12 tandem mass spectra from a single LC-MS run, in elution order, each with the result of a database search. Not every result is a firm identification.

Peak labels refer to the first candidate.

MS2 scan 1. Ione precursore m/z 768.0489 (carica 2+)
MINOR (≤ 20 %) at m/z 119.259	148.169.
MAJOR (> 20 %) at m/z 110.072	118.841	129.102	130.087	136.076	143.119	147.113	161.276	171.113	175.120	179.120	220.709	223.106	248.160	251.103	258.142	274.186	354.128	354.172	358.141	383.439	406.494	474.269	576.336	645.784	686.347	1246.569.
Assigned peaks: no ion series assigned
Best candidate: unidentified

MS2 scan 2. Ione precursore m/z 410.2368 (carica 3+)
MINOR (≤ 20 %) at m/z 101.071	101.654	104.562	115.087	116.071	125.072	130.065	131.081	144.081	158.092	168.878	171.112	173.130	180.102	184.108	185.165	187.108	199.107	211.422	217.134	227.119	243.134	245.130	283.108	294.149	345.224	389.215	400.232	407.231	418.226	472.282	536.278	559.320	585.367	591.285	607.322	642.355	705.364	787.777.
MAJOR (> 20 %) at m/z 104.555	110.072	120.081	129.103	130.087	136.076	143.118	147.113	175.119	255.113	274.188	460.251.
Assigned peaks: no ion series assigned
Best candidate: no peptide assigned

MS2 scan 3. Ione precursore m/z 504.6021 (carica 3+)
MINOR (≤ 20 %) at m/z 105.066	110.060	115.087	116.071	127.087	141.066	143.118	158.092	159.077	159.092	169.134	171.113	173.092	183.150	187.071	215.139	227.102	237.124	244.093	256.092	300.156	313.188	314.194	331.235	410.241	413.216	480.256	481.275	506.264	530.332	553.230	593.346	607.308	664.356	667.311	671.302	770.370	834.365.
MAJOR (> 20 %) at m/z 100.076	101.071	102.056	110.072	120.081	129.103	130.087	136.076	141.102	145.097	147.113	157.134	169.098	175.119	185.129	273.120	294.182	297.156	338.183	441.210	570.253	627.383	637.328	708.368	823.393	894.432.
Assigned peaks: no ion series assigned
Best candidate: unknown
Several fragments fit a peptide of similar m/z: LADAGIEYR (2+), giving y1 175.119, b2 185.129, b3 300.156, y2 338.183, y5 637.328, y6 708.368, y7 823.393, y8 894.432

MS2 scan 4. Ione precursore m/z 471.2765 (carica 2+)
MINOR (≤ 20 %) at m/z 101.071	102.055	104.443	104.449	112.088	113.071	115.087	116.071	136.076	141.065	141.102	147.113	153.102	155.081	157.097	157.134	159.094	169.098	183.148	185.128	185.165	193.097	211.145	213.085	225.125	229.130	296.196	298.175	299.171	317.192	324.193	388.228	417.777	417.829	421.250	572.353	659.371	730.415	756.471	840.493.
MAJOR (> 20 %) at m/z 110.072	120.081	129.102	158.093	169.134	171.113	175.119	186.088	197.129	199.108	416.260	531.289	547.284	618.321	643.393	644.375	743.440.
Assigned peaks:
175.119  y1 +R
416.260  y3 +QL
531.289  y4 +D
644.375  y5 +L
743.440  y6 +V
840.493  y7 +P
199.108  b2 +TP
298.175  b3 +V
158.093  y1-NH3
171.113  a2
101.071  immonium Q
112.088  immonium R-NH3
Best candidate: TPVLDQLR (fairly high)
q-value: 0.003

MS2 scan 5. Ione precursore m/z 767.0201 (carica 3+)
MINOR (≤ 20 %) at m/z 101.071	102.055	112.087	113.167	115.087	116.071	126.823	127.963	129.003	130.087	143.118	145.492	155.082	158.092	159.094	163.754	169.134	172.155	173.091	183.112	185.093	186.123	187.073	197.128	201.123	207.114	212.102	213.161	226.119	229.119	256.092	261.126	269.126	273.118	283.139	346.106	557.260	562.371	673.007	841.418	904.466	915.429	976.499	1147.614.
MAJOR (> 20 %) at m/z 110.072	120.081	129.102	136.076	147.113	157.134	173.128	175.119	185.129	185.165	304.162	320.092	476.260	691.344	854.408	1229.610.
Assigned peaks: no ion series assigned
Best candidate: unknown

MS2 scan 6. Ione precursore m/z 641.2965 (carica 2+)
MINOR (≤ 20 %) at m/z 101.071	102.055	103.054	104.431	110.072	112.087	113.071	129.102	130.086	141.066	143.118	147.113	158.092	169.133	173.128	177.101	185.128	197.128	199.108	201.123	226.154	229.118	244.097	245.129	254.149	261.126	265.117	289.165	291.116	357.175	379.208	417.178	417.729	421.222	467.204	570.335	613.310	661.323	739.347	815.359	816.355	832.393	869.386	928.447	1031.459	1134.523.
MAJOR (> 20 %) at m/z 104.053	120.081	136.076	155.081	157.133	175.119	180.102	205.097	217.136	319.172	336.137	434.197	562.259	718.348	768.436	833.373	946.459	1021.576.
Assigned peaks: no ion series assigned
Best candidate: no peptide assigned

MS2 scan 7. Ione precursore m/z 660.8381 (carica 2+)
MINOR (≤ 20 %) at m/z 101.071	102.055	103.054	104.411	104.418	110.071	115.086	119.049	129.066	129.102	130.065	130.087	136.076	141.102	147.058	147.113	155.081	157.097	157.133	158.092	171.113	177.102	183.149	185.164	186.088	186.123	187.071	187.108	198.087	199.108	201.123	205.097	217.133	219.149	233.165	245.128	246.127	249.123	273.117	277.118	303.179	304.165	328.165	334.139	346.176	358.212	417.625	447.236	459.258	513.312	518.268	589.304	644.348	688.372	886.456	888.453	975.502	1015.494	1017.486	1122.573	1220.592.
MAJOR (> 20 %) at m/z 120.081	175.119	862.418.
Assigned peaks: no ion series assigned
Best candidate: unidentified

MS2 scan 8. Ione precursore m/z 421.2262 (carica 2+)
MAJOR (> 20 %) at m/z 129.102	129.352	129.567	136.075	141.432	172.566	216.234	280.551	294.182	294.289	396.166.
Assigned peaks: no ion series assigned
Best candidate: KWHGASR (low)

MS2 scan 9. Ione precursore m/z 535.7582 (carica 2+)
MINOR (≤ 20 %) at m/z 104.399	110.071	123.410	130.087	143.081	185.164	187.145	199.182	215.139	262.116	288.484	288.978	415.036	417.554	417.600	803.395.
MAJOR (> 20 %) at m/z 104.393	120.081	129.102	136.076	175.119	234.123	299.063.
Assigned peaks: no ion series assigned
Best candidate: none found

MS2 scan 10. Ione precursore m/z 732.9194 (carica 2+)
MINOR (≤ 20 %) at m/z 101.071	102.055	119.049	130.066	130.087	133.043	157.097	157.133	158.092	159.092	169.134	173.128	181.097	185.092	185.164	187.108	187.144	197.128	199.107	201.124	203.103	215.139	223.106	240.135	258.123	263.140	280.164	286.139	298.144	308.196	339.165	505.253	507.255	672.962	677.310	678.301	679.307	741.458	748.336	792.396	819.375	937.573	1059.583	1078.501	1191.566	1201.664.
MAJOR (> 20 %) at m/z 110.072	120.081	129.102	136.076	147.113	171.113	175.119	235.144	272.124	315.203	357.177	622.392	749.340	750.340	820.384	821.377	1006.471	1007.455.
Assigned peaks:
147.113  y1 +K
315.203  y3 +PA
622.392  y6 +PPI
937.573  y9 +TTL
129.102  y1-H2O
130.087  y1-NH3
201.124  y2-NH3
203.103  a2
102.055  immonium E
Best candidate: TEPTVTTLPPIPAK (low)

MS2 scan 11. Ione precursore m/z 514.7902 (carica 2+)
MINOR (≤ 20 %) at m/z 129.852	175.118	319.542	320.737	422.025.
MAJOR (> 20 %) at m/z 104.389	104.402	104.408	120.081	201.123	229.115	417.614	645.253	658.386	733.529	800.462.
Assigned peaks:
175.118  y1 +R
658.386  y6
800.462  y8 +AA
229.115  b2 +DL
201.123  a2
Best candidate: DLAAELGIAR (medium)

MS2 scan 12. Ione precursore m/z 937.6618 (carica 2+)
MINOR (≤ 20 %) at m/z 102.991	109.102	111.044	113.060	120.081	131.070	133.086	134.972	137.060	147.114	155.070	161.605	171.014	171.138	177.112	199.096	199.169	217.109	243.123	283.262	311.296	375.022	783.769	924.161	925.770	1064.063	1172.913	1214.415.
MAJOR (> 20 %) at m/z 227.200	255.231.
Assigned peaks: no ion series assigned
Best candidate: no peptide assigned

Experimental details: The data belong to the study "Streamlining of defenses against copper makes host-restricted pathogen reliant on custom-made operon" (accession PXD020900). Taxonomy: Bordetella bronchiseptica. Sample details: material: cells; medium: Stainer-Scholte medium. The protein sample was treated with trypsin for digestion. The mass spectrometer was Q Exactive.